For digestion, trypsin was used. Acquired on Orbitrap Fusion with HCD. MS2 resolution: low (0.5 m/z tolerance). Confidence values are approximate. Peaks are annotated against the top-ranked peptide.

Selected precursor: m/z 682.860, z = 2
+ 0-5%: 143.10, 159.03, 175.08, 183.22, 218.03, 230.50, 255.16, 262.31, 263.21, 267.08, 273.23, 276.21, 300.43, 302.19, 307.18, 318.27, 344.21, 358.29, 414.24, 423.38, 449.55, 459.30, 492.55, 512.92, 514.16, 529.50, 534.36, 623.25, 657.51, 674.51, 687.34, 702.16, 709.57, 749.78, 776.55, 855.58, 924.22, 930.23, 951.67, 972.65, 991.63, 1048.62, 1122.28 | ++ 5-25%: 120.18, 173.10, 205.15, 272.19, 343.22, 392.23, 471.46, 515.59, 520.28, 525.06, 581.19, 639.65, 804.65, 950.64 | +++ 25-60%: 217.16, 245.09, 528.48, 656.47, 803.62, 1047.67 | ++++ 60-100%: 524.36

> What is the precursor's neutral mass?
A neutral mass of 1363.705 Da follows from (m/z − 1.00728) × 2.

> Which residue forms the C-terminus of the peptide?
Arginine [R].

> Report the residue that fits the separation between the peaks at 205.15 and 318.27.
The spacing of 113.12 matches leucine or isoleucine (L/I), whose residue mass is 113.08.

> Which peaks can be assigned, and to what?
272.19 [y2 +PR], 343.22 [y3 +A], 414.24 [y4 +A], 471.46 [y5 +G], 528.48 [y6 +G], 656.47 [y7 +Q], 803.62 [y8 +F], 950.64 [y9 +F], 1047.67 [y10 +P], 524.36 [y10^2], 581.19 [y11^2 +L], 205.15 [b2 +FG], 318.27 [b3 +L], 709.57 [b6 +PFF], 255.16 [y2-NH3], 534.36 [a5], 529.50 [y6 13C], 657.51 [y7 13C], 804.65 [y8 13C], 1048.62 [y10 13C]

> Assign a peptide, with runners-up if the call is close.
FGLPFFQGGAAPR (prob. 0.99)